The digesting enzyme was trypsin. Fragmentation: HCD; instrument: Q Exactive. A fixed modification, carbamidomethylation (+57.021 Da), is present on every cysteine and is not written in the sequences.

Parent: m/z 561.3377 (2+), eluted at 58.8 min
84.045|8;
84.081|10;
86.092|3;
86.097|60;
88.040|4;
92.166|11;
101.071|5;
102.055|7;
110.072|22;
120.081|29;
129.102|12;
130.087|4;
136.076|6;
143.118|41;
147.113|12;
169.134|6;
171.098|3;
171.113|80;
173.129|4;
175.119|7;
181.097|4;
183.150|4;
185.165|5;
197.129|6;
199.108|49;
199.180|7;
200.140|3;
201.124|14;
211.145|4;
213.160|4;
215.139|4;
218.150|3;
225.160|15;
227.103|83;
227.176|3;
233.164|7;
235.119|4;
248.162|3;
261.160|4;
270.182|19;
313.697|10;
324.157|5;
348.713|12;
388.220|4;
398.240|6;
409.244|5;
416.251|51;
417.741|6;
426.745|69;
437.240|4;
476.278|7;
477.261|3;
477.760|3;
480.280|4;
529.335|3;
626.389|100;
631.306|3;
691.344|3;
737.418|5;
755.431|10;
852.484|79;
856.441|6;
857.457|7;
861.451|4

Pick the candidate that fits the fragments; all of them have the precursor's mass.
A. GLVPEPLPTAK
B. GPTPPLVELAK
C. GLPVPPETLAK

Answer: A (GLVPEPLPTAK).

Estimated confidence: 99%
Peaks accounted for:
  84.045 imm. E-18
  84.081 imm. K-17
  86.097 imm. L/I
  102.055 imm. E
  129.102 y1-18
  130.087 y1-17
  143.118 a2
  147.113 y1
  169.134 internal VP-28
  171.113 b2
  181.097 internal PT-18
  183.150 internal PL-28
  185.165 internal LV-28
  197.129 internal VP
  199.108 internal PT
  200.140 y2-18
  201.124 y2-17
  211.145 internal PL
  213.160 internal LV
  218.150 y2
  227.103 internal PE
  270.182 b3
  313.697 y6^2+
  324.157 internal PEP
  398.240 y4-18
  409.244 internal PLPT
  416.251 y4
  417.741 y8-18^2+
  426.745 y8^2+
  437.240 internal PEPL
  476.278 y9^2+
  480.280 internal PLPTA
  529.335 y5
  626.389 y6
  737.418 y7-18
  755.431 y7
  852.484 y8